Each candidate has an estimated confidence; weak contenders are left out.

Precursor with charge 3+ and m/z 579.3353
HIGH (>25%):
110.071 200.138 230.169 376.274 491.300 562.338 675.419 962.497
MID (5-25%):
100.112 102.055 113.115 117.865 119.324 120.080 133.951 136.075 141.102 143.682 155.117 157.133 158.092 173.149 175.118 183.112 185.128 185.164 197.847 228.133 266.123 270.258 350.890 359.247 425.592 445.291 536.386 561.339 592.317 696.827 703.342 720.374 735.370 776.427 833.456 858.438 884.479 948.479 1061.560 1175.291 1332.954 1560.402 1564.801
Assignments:
m/z 376.274: y1
m/z 562.338: y3
m/z 200.138: a2
m/z 491.300: y2
m/z 110.071: imm. H
m/z 230.169: intact tag
m/z 962.497: b8
m/z 675.419: y4
m/z 833.456: b7
m/z 720.374: b6
m/z 228.133: b2
m/z 266.123: internal-HQ
m/z 157.133: internal-LA-CO
m/z 592.317: b5
m/z 703.342: b6-NH3
m/z 1061.560: b9
m/z 102.055: imm. E
m/z 359.247: y1-NH3
m/z 185.128: internal-LA
Sequences that fit:
#1 NINIHQLEVLADK[TMT6plex], high, 99%
Formula: C74[13C]4H131N20[15N]O23; Explained intensity: 67%; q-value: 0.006; Protein match: Vitellogenin (NEMVEDRAFT_v1g205229, A7S177); Protein's organism: Nematostella vectensis; Measured neutral mass: 1734.984 Da; Order not shown by the fragments: N1-I2, N3-H5

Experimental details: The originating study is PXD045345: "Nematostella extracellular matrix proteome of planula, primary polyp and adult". The origin of the sample is Nematostella vectensis. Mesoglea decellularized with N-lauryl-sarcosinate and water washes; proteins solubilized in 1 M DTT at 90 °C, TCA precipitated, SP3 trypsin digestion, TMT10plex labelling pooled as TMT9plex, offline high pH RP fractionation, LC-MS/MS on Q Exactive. Peptides were produced with trypsin as the protease. Instrument for these spectra: Q Exactive.